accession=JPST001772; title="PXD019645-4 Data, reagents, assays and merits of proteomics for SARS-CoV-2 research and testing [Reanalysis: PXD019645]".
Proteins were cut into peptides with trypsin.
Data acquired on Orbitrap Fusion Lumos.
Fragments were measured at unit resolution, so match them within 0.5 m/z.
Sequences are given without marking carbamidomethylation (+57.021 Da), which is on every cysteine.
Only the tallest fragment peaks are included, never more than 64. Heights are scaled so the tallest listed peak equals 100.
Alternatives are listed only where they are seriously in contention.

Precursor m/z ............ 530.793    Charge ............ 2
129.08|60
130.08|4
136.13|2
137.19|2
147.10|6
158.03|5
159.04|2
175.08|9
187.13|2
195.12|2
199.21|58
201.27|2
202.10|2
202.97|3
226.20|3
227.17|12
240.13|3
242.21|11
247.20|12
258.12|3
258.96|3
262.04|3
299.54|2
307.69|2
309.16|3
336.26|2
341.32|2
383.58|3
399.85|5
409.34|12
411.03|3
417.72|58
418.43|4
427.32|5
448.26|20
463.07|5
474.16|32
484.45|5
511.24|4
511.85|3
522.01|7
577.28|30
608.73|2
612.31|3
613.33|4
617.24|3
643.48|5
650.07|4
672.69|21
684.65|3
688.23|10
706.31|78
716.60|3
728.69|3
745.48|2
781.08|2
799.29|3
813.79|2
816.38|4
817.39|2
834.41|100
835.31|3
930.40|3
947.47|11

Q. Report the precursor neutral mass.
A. M = (m/z − 1.00728) × 2 = 1059.571 Da.

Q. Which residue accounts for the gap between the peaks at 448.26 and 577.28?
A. A gap of 129.02 fits glutamate (E), residue mass 129.04.

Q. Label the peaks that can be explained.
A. 175.08 y1 +R; 262.04 y2 +S; 448.26 y3 +W; 577.28 y4 +E; 706.31 y5 +E; 834.41 y6 +K; 417.72 y6(2+); 947.47 y7 +L; 474.16 y7(2+); 227.17 b2 +IL; 484.45 b4 +KE; 613.33 b5 +E; 158.03 y1-NH3; 688.23 y5-H2O; 816.38 y6-H2O; 930.40 y7-NH3; 199.21 a2; 835.31 y6 isotope

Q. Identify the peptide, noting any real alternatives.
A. ILKEEWSR
Confidence in the match: confident, 99%

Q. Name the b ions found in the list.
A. b2, b4 and b5.

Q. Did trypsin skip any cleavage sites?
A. The enzyme failed to cut after K3, giving a count of 1.

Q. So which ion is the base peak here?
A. m/z 834.41, ion y6, the last 6 residues (KEEWSR), charge 1+.

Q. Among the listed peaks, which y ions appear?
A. y1, y2, y3, y4, y5, y6 and y7.